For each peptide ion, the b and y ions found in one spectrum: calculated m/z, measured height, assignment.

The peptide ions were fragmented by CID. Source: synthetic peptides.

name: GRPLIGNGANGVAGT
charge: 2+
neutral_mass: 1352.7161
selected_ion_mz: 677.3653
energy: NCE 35
mass_to_charge: [214.130,248.124,311.183,347.193,383.222,404.214,418.741,424.267,475.762,504.273,518.257,537.351,553.807,589.294,589.325,594.372,617.836,646.315,648.855,708.415,760.358,765.437,817.380,836.474,930.464,950.517,1007.538,1043.548,1106.607,1140.601,1177.644,1234.665,1296.702]
height: [4,2,1,1,1,2,1,6,2,6,5,27,35,100,100,5,64,21,3,10,2,3,18,13,6,11,6,1,45,18,7,1,1]
ion: ["b(2)","y(3)","b(3)","y(4)","b(8)++","y(5)","b(9)++","b(4)","b(10)++","b(11)++","y(6)","b(5)","b(12)++","y(7)","b(13)++","b(6)","b(14)++","y(8)","y(14)++","b(7)","y(9)","b(8)","y(10)","b(9)","y(11)","b(10)","b(11)","y(12)","b(12)","y(13)","b(13)","b(14)","y(14)"]

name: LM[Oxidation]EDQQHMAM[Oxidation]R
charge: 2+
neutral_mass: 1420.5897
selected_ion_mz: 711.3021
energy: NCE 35
mass_to_charge: [261.127,322.154,393.191,459.208,505.196,516.721,524.232,633.255,654.760,661.291,761.313,789.349,898.372,917.408,1029.413,1032.435,1161.478,1247.485]
height: [8,9,52,6,79,27,46,29,61,100,33,27,78,61,59,32,46,25]
ion: ["b(2)","y(2)","y(3)","y(7)++","b(4)","y(8)++","y(4)","b(5)","y(10)++","y(5)","b(6)","y(6)","b(7)","y(7)","b(8)","y(8)","y(9)","b(10)"]

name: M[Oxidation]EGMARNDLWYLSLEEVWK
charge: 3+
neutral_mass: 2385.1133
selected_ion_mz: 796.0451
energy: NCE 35
mass_to_charge: [277.085,281.155,333.192,334.107,402.219,432.261,461.181,465.147,502.277,536.184,561.303,610.763,690.346,692.285,692.295,733.390,748.837,803.430,806.328,848.895,890.462,913.416,921.355,925.975,961.494,977.937,1003.546,1027.472,1034.439,1055.525,1120.511,1166.609,1220.519,1352.688,1383.582,1496.666,1696.782,1850.944]
height: [4,2,8,4,7,6,7,6,10,23,23,18,59,44,44,9,20,14,2,9,39,17,8,1,9,15,35,24,17,100,30,19,9,3,1,2,1,1]
ion: ["b(2)","y(4)++","y(2)","b(3)","y(6)++","y(3)","b(8)++","b(4)","y(8)++","b(5)","y(4)","b(10)++","y(5)","b(6)","b(11)++","y(11)++","b(12)++","y(6)","b(7)","b(14)++","y(7)","b(15)++","b(8)","y(14)++","y(15)++","b(16)++","y(8)","b(17)++","b(9)","y(17)++","b(18)++","y(9)","b(10)","y(10)","b(11)","b(12)","b(14)","y(14)"]

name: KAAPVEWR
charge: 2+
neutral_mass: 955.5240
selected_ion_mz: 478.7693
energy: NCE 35
mass_to_charge: [175.119,200.139,234.152,271.176,343.685,361.198,379.203,414.722,467.298,490.241,589.309,596.340,686.362,757.399,782.420,828.436]
height: [8,8,1,13,14,27,13,6,6,5,4,24,93,58,9,100]
ion: ["y(1)","b(2)","b(5)++","b(3)","y(5)++","y(2)","y(6)++","y(7)++","b(5)","y(3)","y(4)","b(6)","y(5)","y(6)","b(7)","y(7)"]